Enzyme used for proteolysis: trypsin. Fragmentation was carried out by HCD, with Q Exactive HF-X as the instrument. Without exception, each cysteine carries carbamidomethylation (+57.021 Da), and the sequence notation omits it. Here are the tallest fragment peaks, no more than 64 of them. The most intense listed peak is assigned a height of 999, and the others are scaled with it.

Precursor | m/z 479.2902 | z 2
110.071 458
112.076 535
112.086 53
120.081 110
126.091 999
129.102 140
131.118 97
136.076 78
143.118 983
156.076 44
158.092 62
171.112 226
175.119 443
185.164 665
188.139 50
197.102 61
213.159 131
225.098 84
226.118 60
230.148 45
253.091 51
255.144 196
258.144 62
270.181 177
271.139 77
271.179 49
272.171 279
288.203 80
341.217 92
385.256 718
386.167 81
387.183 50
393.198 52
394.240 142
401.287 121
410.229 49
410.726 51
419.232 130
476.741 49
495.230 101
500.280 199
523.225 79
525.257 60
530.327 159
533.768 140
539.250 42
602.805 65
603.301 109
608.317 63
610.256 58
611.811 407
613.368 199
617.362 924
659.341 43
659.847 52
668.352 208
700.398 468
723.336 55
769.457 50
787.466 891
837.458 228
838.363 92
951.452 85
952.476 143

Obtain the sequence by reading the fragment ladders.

For precursor m/z 479.2902 and charge 2+: neutral mass 956.566 Da.

Series: y; read from: C-terminus; start: water plus a proton (19.018):
y1 175.119: +156.101 = R
y2 288.203: +113.084 = L/I
y3 401.287: +113.084 = L/I
y4 530.327: +129.040 = E
y5 617.362: +87.035 = S
y 787.466: +170.104 = perhaps A + V, or G + L/I (order unknown)
Going from the last y ion to the whole peptide (MH+): 170.11 = perhaps A + V, or G + L/I (order unknown)

b ions read from the N-terminal end; the starting point is a proton (1.007):
b2 171.112: +170.105 = perhaps A + V, or G + L/I (order unknown)
b 341.217: +170.105 = perhaps A + V, or G + L/I (order unknown)

The steps fix <gap 170.105><gap 170.105>SELLR, where a mass stands for residues that they leave open. Read L as L or I.

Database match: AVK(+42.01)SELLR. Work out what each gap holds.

The gap of 170.105 is AV, calculated 170.106.
The gap of 170.105 is K(+42.01), calculated 170.106.
Its calculated mass is 956.565 Da, and the precursor gives 956.566.

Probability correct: 0.99
Ions assigned: 126.091 imm K(ac)-NH3 | 143.118 a2 | 617.362 y5 | 787.466 y6 | 175.119 y1 | 171.112 b2 | 530.327 y4 | 394.240 y6^2+ | 401.287 y3 | 341.217 b3 | 288.203 y2 | 158.092 y1-NH3 | 112.086 imm R-NH3 | 769.457 y6-H2O | 271.179 y2-NH3